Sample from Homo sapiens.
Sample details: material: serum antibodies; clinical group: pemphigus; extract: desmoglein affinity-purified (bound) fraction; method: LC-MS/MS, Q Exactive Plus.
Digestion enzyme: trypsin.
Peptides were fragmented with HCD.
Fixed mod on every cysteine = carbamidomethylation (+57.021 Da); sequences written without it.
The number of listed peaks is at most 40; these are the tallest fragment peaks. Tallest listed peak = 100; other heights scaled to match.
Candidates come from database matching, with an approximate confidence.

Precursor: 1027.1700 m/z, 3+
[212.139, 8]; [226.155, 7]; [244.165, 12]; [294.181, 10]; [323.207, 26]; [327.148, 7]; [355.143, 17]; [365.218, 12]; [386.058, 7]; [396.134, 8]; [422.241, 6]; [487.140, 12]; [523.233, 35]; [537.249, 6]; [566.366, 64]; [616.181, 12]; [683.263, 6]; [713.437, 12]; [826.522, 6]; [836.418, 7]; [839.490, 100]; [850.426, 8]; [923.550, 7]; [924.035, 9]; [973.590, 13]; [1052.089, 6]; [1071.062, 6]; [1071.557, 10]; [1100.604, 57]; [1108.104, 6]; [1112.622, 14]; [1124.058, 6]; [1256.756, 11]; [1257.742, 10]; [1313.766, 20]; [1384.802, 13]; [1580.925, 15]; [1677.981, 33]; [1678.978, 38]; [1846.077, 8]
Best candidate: (+43.01)-KCCVECPPCPAPPVAGPSVFLFPPKPK (confident, 98%)
Modifications: carbamylation on the N-terminus; Monoisotopic mass: 3078.4952 Da; Organism: Homo sapiens; Observed mass: 3078.488 Da; Order taken from the database: K1-C6, P8-C9, P10-A11, P13-V14, P17-V19, P23-K25, P26-K27
Ion assignments:
mz,ion
226.155,y2-H2O
244.165,y2
294.181,int PPV
323.207,int PPK
355.143,int CPP
365.218,int APPV
422.241,int PPVAG
523.233,int PPCPA
566.366,y5
713.437,y6
826.522,y7
839.490,y16^2
923.550,y18^2
973.590,y8
1052.089,y20^2
1100.604,y21^2
1256.756,y11
1313.766,y12
1384.802,y13
1580.925,y15
1677.981,y16
1678.978,y16 M+1
1846.077,y18